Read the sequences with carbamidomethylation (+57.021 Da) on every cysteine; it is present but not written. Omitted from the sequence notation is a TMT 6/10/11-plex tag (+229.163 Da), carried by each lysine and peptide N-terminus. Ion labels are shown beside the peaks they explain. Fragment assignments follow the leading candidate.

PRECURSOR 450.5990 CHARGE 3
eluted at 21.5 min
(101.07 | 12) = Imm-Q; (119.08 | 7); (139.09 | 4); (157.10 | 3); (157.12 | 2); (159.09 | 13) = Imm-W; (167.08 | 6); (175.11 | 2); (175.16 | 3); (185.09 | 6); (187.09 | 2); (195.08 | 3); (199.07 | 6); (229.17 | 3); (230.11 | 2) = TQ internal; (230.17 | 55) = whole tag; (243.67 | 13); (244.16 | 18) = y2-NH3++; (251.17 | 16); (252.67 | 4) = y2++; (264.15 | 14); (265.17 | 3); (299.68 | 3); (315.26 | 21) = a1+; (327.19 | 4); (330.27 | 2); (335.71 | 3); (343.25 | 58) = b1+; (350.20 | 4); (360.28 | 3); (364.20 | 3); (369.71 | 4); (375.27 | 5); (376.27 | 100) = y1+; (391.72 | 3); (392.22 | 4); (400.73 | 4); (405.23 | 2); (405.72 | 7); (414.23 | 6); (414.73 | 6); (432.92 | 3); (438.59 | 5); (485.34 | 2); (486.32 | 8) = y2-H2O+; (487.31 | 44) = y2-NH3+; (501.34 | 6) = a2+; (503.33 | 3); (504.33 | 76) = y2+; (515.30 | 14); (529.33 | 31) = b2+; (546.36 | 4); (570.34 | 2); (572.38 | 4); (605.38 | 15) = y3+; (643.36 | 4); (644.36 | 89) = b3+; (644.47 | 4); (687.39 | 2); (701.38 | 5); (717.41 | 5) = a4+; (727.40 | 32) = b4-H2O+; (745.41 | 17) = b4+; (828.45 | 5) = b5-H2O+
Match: IWDTTQK 0.99
Mods: only the fixed ones | Precursor error: -0.4 ppm | Intensity explained: 74% | Protein match: WD repeat-containing protein 1 (WDR1, O93277) | Position in protein: 86-92 | Taxon: Gallus gallus | Order taken from the database: none

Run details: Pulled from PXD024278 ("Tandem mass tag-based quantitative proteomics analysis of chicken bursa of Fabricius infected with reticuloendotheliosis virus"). The biological material was derived from Gallus gallus. Sample conditions: strain: specific-pathogen-free chicken; material: bursa of Fabricius; fraction: 5. Protease for the digest: trypsin. Fragment spectra were generated by HCD and measured on Q Exactive Plus.